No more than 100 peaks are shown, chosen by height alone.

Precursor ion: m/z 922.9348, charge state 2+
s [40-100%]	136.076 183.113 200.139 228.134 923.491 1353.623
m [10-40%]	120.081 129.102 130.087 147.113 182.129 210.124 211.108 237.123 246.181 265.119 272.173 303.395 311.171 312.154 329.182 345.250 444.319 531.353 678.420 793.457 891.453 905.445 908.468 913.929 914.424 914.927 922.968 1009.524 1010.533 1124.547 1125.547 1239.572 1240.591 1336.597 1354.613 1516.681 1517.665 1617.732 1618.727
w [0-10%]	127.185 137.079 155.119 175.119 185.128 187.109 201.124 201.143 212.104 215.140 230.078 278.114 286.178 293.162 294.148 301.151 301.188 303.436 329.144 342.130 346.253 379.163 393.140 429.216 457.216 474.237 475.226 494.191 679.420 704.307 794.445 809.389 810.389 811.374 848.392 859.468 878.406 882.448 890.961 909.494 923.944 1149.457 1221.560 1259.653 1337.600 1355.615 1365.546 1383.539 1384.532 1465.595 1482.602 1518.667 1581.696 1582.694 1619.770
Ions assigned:
200.139  a_2
136.076  Y immonium
183.113  int VT-H2O
1353.623  y_12
228.134  b_2
914.424  parent-NH3²⁺
147.113  y_1
237.123  int TY-CO
1618.727  y_14+i
1239.572  y_11
1617.732  y_14
246.181  y_2
345.250  y_3
129.102  y_1-H2O
311.171  b_3-H2O
913.929  parent-H2O²⁺
1124.547  y_10
1009.524  y_9
312.154  b_3-NH3
329.182  b_3
1516.681  y_13
120.081  F immonium
678.420  y_6
531.353  y_5
210.124  b_2-H2O
130.087  y_1-NH3
265.119  int TY
211.108  b_2-NH3
1125.547  y_10+i
914.927  parent-NH3²⁺+i
908.468  y_8
444.319  y_4
1336.597  y_12-NH3
1010.533  y_9+i
891.453  y_8-NH3
1337.600  y_12-NH3+i
474.237  b_4-H2O
278.114  int YN
301.188  a_3
201.124  int VT
679.420  y_6+i
1383.539  b_12-H2O
230.078  int ND
201.143  a_2+i
1221.560  y_11-H2O
393.140  int YND
494.191  int TYND
379.163  int TYN
346.253  y_3+i
187.109  int SV
1384.532  b_12-H2O+i
286.178  int SVV
137.079  Y immonium+i
1482.602  b_13-H2O
Proposed peptide: QVTYNDDTDDFSVVVK, probability 0.99
Mods: none | Elemental formula: C80H121N19O31 | Mass error: +4.0 ppm | Matched intensity: 69% | Protein: Flavin-containing monooxygenase (FMOGS-OX3, A0A2B4RZN4) | Protein positions: 130-145 | Order not fixed by the main ion series: Q1-V2

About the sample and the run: The analysed material came from Stylophora pistillata. Conditions of this sample: material: whole body tissue; treatment: seawater pCO2 ~480 ppm (control); time: 62 days; medium: seawater at 28 C; method: Q Exactive HF, label-free. Digestion: trypsin. The fragments were produced by HCD.